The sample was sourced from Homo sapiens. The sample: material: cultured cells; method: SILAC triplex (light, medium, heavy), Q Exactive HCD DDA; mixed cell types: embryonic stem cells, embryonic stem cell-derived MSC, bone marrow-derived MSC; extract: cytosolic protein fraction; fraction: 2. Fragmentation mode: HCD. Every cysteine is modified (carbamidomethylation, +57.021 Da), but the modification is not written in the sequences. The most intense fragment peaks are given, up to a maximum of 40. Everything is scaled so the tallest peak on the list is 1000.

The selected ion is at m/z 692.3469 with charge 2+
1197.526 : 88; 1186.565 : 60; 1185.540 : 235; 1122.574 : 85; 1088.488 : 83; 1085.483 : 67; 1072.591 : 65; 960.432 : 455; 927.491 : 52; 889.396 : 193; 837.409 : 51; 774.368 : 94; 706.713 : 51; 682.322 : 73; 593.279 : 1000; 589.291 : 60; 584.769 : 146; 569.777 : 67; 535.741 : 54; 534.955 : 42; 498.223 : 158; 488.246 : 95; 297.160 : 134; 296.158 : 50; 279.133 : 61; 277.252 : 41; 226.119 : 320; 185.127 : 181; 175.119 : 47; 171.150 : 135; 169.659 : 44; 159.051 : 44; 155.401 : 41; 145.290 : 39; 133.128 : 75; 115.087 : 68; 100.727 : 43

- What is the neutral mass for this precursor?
  A neutral mass of 1382.679 Da follows from (m/z − 1.00728) × 2.

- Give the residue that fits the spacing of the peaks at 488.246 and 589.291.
  The gap amounts to 101.045; the matching residue is threonine (T) at residue mass 101.048.

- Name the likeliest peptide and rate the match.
  VVPQADNATPSER - 99%

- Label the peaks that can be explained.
  y11++ at 593.279, y9 at 960.432, PQ internal at 226.119, y11 at 1185.540, y8 at 889.396, y11-NH3++ at 584.769, a2 at 171.150, y4 at 488.246, y7 at 774.368, y10 at 1088.488, y5 at 589.291, y10-H2O++ at 535.741, y1 at 175.119

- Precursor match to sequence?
  Computed m/z 692.3468, giving +0.2 ppm error.

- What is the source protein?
  DnaJ homolog subfamily C member 2 (DNAJC2, Q99543), residues 531 to 543.

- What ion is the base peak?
  The peak at m/z 593.279 belongs to y11++, i.e. the last 11 residues (PQADNATPSER), charge 2+.

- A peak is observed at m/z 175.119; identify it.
  The m/z 175.119 peak is y1, meaning the last residue (R), charge 1+.